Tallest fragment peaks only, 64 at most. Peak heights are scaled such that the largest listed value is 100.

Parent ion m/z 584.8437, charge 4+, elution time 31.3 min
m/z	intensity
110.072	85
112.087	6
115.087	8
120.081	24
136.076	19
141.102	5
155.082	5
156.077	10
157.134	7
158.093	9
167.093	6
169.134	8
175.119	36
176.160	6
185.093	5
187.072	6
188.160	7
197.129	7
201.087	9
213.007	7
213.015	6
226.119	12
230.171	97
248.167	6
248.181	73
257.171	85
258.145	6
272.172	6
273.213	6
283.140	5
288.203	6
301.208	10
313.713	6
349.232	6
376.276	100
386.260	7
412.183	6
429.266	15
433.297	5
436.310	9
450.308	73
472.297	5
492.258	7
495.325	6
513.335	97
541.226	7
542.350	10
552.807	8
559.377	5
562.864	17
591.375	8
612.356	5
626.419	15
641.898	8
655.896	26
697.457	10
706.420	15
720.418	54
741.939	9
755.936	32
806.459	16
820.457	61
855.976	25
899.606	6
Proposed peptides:
1) [TMT6plex]-AQIK[TMT6plex]PQGEEAEAIHK[TMT6plex] (prob. 99%)
Mods: a TMT 6/10/11-plex tag on the N-terminus, a TMT 6/10/11-plex tag on K4 and a TMT 6/10/11-plex tag on K15
Elemental formula: C95[13C]12H177N24[15N]3O30
Precursor mass error: -0.5 ppm
Matched intensity: 70%
Backbone bonds with an ion: 13 of 14
Measured neutral mass: 2335.346 Da
Residues whose order the peaks leave open: P5-Q6
Fragment annotation:
| m/z | ion |
|---|---|
| 110.072 | imm. H |
| 187.072 | int(GE) |
| 201.087 | int(EA) |
| 226.119 | int(PQ) |
| 230.171 | cleaved tag |
| 257.171 | y_2++ |
| 273.213 | a_1 |
| 283.140 | int(PQG) |
| 301.208 | b_1 |
| 313.713 | y_3++ |
| 349.232 | y_4++ |
| 376.276 | y_1 |
| 412.183 | int(PQGE) |
| 429.266 | b_2 |
| 450.308 | b_4++ |
| 495.325 | y_2-H2O |
| 513.335 | y_2 |
| 541.226 | int(PQGEE) |
| 542.350 | b_3 |
| 562.864 | b_6++ |
| 591.375 | b_7++ |
| 626.419 | y_3 |
| 655.896 | b_8++ |
| 697.457 | y_4 |
| 720.418 | b_9++ |
| 755.936 | b_10++ |
| 820.457 | b_11++ |
| 855.976 | b_12++ |
| 899.606 | b_4 |

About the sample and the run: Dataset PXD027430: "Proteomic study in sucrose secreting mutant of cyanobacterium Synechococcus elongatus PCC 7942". The biological source of the sample is Synechococcus elongatus PCC 7942 = FACHB-805. Sample conditions: strain: PCC 7942. Protease for the digest: trypsin. Spectrometer: Q Exactive HF.